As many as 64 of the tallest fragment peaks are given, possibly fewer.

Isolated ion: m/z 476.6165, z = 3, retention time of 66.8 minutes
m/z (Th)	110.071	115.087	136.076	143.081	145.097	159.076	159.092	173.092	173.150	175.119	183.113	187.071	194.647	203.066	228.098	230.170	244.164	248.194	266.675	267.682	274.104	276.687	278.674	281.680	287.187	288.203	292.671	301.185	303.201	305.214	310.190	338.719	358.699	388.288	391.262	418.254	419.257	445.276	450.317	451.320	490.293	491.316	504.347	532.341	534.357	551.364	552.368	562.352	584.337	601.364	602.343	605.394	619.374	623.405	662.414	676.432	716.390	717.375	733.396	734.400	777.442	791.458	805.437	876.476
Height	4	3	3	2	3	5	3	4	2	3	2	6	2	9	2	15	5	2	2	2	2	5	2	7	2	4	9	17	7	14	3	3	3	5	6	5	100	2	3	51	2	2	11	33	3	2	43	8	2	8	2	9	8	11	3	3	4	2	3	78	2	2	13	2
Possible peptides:
#1 [TMTpro]-NLSDAATK[TMTpro] (very high)
Mods: a TMTpro tag on the N-terminus and a TMTpro tag on K8
Matched intensity: 78%
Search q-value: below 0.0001
Measured neutral mass: 1426.828 Da
Stretches of unproven order: none
Identified fragments: 419.257 = b1, 734.400 = b4, 451.320 = y1, 552.368 = y2, 532.341 = b2, 305.214 = cleaved tag, 805.437 = b5, 623.405 = y3, 504.347 = a2, 605.394 = y3-H2O, 203.066 = int SD, 601.364 = b3-H2O, 619.374 = b3, 303.201 = y3-H2O^2, 187.071 = int DA, 391.262 = a1, 276.687 = y2^2, 159.076 = int DA-CO, 716.390 = b4-H2O, 173.092 = int AT, 534.357 = y2-H2O, 676.432 = y4-H2O, 115.087 = int AA-CO, 145.097 = int AT-CO, 338.719 = y4-H2O^2, 777.442 = a5, 267.682 = y2-H2O^2, 602.343 = b3-NH3, 876.476 = b6, 717.375 = b4-NH3, 143.081 = int AA, 274.104 = int SDA, 791.458 = y5-H2O

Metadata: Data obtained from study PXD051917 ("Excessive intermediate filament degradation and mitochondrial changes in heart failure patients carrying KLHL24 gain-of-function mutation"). The material is from Homo sapiens. Protease used: trypsin. Setup: Orbitrap Exploris 480, HCD.